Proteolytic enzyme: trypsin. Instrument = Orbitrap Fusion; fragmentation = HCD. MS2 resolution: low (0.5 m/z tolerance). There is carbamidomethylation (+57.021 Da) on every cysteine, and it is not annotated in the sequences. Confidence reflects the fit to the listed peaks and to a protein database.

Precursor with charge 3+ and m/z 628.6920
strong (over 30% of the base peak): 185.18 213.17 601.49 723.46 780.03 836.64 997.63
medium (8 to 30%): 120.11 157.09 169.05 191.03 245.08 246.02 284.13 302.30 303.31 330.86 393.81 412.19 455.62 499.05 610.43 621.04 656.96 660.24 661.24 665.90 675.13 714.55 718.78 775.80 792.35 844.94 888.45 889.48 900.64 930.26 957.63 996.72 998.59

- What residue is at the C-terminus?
  That is lysine (K).

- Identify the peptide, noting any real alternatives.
  VLLLDEPFGALDAQVRK (confidence 99%)

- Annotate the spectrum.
  - y8, 900.64
- y9 +G, 957.63
- y12++ +EPF, 665.90
- y13++ +D, 723.46
- y14++ +L, 780.03
- y15++ +L, 836.64
- b2 +VL, 213.17
- y12-H2O++, 656.96
- y13-H2O++, 714.55
- a2, 185.18
- y5 or y11++, 601.49
- Imm-F, 120.11

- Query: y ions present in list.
  y8, y9, y12, y13, y14 and y15.

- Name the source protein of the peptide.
  ABC transporter, ATPase putative sulfate/thiosulfate transporter (cysA, A0A1P8QKU1), residues 161 to 177 (shared; other genes: 1).